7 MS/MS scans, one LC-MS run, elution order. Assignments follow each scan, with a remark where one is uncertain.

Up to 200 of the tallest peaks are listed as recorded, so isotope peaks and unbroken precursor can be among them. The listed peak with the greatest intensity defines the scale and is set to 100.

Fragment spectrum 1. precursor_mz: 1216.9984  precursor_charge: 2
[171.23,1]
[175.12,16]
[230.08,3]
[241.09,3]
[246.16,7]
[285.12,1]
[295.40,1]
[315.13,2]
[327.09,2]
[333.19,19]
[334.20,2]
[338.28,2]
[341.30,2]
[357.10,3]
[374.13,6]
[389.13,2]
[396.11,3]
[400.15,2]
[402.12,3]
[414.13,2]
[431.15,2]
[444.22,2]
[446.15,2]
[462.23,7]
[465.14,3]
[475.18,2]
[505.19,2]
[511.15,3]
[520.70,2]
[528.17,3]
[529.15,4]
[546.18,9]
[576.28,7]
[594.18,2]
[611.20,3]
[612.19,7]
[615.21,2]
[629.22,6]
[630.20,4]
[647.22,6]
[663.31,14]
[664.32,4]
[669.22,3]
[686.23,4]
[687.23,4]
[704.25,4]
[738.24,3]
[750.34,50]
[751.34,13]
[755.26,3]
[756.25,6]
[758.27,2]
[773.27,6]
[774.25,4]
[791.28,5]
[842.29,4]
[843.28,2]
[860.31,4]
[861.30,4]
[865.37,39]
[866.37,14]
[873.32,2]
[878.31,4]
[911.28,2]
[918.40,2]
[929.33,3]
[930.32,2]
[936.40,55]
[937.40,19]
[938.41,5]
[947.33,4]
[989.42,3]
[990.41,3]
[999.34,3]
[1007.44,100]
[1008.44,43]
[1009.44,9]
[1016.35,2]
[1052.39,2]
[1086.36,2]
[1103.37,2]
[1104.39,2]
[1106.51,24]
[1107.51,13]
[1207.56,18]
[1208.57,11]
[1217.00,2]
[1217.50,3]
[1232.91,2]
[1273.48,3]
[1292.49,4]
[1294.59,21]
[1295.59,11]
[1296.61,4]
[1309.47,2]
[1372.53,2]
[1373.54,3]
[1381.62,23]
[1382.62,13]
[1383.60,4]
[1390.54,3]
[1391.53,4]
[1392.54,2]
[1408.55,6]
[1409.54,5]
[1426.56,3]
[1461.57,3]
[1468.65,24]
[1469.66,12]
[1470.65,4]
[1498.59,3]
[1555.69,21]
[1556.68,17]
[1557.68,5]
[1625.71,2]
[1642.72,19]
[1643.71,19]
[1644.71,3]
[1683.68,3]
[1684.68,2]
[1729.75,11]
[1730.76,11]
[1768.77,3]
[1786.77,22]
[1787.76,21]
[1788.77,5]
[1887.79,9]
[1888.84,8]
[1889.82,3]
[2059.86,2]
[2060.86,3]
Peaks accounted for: {"175.12": "y1", "246.16": "y2", "333.19": "y3", "462.23": "y4", "576.28": "y5", "663.31": "y6", "750.34": "y7", "865.37": "y8", "936.40": "y9", "1007.44": "y10", "1106.51": "y11", "1207.56": "y12", "1294.59": "y13", "1381.62": "y14", "1468.65": "y15", "1555.69": "y16", "1642.72": "y17", "1729.75": "y18", "1786.77": "y19", "2059.86": "y22", "374.13": "b4", "431.15": "b5", "546.18": "b6", "647.22": "b7", "704.25": "b8", "791.28": "b9", "878.31": "b10", "1426.56": "b16", "444.22": "y4-H2O", "918.40": "y9-H2O", "1768.77": "y19-H2O", "241.09": "b3-H2O", "357.10": "b4-NH3", "414.13": "b5-NH3", "528.17": "b6-H2O", "529.15": "b6-NH3", "629.22": "b7-H2O", "630.20": "b7-NH3", "686.23": "b8-H2O", "687.23": "b8-NH3", "773.27": "b9-H2O", "774.25": "b9-NH3", "860.31": "b10-H2O", "947.33": "b11-H2O", "1309.47": "b15-H2O", "1408.55": "b16-H2O", "1217.00": "p++", "230.08": "internal NN[Deamidated]", "389.13": "internal N[Deamidated]GDT", "402.12": "internal NN[Deamidated]GD", "664.32": "y6 M+1", "751.34": "y7 M+1", "866.37": "y8 M+1", "937.40": "y9 M+1", "938.41": "y9 M+2", "1008.44": "y10 M+1", "1009.44": "y10 M+2", "1107.51": "y11 M+1", "1208.57": "y12 M+1", "1217.50": "p++ M+1", "1295.59": "y13 M+1", "1382.62": "y14 M+1", "1409.54": "b16-H2O M+1", "1469.66": "y15 M+1", "1556.68": "y16 M+1", "1557.68": "y16 M+2", "1643.71": "y17 M+1", "1644.71": "y17 M+2", "1730.76": "y18 M+1", "1787.76": "y19 M+1", "1788.77": "y19 M+2", "2060.86": "y22 M+1"}
Best hit: GSNN[Deamidated]GDTGSSSSSSTVAADSSNESAR
Certainty: good, 95%

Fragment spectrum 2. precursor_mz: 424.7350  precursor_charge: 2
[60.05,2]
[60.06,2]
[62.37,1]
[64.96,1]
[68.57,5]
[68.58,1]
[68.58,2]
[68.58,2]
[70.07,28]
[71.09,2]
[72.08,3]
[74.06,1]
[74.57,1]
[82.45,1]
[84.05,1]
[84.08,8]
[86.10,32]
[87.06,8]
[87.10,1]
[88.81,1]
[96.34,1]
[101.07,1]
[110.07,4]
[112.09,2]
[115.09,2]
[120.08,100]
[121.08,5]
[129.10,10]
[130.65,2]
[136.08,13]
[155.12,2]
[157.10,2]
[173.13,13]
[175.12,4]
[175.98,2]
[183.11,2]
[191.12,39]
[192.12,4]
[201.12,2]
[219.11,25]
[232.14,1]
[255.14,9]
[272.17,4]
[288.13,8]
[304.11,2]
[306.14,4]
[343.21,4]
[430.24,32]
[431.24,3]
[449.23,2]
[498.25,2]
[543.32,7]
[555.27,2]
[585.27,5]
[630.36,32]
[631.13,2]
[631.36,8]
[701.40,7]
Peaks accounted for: {"175.12": "y1", "272.17": "y2", "343.21": "y3", "430.24": "y4", "543.32": "y5", "630.36": "y6", "701.40": "y7", "219.11": "b2", "306.14": "b3", "255.14": "y2-NH3", "288.13": "b3-H2O", "191.12": "a2", "173.13": "internal SI-CO", "183.11": "internal SI-H2O", "201.12": "internal SI", "60.05": "Imm-S", "70.07": "Imm-P", "86.10": "Imm-L/I", "112.09": "Imm-R-NH3", "120.08": "Imm-F", "87.10": "Imm-L/I M+1", "121.08": "Imm-F M+1", "192.12": "a2 M+1", "431.24": "y4 M+1", "631.36": "y6 M+1"}
Best hit: FASISAPR
Certainty: firm, 99%

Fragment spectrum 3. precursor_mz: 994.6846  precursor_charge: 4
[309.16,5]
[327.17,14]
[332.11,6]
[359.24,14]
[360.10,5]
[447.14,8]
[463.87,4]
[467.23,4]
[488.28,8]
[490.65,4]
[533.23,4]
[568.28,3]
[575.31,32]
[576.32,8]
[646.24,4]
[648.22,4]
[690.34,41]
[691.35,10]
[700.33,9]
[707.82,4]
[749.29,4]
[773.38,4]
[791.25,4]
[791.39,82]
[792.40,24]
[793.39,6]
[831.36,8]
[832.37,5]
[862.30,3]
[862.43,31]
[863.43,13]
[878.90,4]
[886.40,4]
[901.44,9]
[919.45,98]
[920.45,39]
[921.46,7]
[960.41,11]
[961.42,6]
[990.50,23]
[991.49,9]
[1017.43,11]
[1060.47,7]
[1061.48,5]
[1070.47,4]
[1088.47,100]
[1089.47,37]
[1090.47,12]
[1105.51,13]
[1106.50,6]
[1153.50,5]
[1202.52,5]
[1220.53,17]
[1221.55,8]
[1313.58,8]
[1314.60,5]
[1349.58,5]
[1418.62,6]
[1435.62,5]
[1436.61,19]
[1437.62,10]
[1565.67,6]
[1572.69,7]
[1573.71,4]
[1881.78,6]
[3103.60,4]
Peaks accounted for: {"359.24": "y3", "488.28": "y4", "575.31": "y5", "690.34": "y6", "791.39": "y7", "862.43": "y8", "919.45": "y9", "990.50": "y10", "1105.51": "y11", "1220.53": "y12", "1349.58": "y13", "1436.61": "y14", "1565.67": "y15", "700.33": "b6", "831.36": "b7", "960.41": "b8", "1017.43": "b9", "1088.47": "b10", "773.38": "y7-H2O", "901.44": "y9-H2O", "1202.52": "y12-H2O", "1418.62": "y14-H2O", "1070.47": "b10-H2O", "1060.47": "a10", "332.11": "internal SED", "360.10": "internal EDD", "447.14": "internal SEDD", "576.32": "y5 M+1", "691.35": "y6 M+1", "792.40": "y7 M+1", "793.39": "y7 M+2", "832.37": "b7 M+1", "863.43": "y8 M+1", "920.45": "y9 M+1", "921.46": "y9 M+2", "1089.47": "b10 M+1", "1090.47": "b10 M+2", "1437.62": "y14 M+1"}
Best hit: VREGEEMEGAP[Oxidation]QTSATTSETSGSAESEDDAGATDSEIAR via the M+1 peak
Certainty: good, 90%

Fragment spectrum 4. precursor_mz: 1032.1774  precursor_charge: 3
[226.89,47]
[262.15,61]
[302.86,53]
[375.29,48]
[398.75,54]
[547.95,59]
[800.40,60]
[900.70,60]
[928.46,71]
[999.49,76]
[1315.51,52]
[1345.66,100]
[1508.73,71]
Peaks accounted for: {"262.15": "y2", "800.40": "y7", "928.46": "y8", "999.49": "y9", "1345.66": "y13", "1508.73": "y14"}
Best hit: GTGAAM[Oxidation]HSIASLIVSTAYSSTAAQSVTNHSR via the M+2 peak
Certainty: tentative, 60%

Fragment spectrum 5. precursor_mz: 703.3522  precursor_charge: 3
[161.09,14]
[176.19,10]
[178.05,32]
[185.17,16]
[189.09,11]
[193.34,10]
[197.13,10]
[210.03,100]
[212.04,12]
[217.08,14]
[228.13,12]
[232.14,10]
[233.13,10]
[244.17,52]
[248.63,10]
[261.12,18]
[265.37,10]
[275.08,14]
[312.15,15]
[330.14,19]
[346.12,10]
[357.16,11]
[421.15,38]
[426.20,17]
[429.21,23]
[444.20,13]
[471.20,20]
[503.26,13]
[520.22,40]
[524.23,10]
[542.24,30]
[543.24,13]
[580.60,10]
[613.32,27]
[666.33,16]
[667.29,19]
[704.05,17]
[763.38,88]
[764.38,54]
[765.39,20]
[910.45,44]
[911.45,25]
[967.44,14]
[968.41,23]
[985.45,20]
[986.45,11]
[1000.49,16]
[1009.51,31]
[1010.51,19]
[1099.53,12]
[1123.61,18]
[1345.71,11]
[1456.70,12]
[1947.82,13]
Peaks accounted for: {"244.17": "y2", "503.26": "y4", "666.33": "y5", "763.38": "y6", "910.45": "y7", "1009.51": "y8", "217.08": "b2", "444.20": "b4", "985.45": "b9", "312.15": "b3-H2O", "426.20": "b4-H2O", "524.23": "b5-NH3", "967.44": "b9-H2O", "968.41": "b9-NH3", "189.09": "a2", "357.16": "internal PVC[Carbamidomethyl]", "421.15": "internal PYC[Carbamidomethyl]", "471.20": "internal NPVC[Carbamidomethyl]", "520.22": "internal PYC[Carbamidomethyl]V", "542.24": "internal PVC[Carbamidomethyl]NA", "543.24": "internal PVC[Carbamidomethyl]NA M+1", "764.38": "y6 M+1", "765.39": "y6 M+2", "911.45": "y7 M+1", "986.45": "b9 M+1", "1010.51": "y8 M+1"}
Best hit: ESLNPVC[Carbamidomethyl]NALVFPYC[Carbamidomethyl]VPK via the M+1 peak
Certainty: firm, 99%

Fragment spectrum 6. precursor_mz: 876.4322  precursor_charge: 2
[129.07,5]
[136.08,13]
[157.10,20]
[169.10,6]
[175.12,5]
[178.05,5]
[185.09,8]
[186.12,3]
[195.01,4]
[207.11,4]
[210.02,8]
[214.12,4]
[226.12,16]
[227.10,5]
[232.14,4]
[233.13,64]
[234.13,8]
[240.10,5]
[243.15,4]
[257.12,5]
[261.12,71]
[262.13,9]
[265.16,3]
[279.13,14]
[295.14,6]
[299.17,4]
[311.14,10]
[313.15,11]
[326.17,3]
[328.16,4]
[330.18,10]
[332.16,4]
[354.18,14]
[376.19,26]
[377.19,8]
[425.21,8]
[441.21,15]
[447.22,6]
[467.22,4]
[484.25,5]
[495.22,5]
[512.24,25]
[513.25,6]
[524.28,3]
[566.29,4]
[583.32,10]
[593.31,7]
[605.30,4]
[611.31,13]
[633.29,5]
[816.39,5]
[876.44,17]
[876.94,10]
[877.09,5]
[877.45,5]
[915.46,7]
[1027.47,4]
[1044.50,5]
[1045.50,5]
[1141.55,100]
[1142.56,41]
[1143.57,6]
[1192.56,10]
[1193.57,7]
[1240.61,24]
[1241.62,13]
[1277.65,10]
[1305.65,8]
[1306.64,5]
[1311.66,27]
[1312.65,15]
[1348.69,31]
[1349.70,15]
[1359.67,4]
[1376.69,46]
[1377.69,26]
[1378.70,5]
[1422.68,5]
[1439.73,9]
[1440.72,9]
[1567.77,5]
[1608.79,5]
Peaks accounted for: -
Best hit: unknown

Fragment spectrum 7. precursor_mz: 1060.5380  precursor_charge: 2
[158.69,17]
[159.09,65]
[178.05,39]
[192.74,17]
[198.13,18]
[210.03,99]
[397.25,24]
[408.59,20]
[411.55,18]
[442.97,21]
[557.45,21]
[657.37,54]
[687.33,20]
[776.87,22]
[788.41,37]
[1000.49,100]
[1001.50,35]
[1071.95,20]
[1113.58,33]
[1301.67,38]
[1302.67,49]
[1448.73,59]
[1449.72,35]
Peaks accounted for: {"397.25": "y3", "657.37": "y5", "788.41": "y6", "1000.49": "y8", "1113.58": "y9", "1301.67": "y11", "1448.73": "y12", "159.09": "Imm-W", "1001.50": "y8 M+1", "1302.67": "y11 M+1"}
Best hit: LGWSDLFTSLPDMPYHIK
Certainty: good, 90%

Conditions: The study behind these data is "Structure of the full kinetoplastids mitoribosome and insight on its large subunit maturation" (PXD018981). Species in the dataset: Leishmania tarentolae and Trypanosoma cruzi cruzi. Protein digestion was performed with trypsin. Instrument for these spectra: Q Exactive.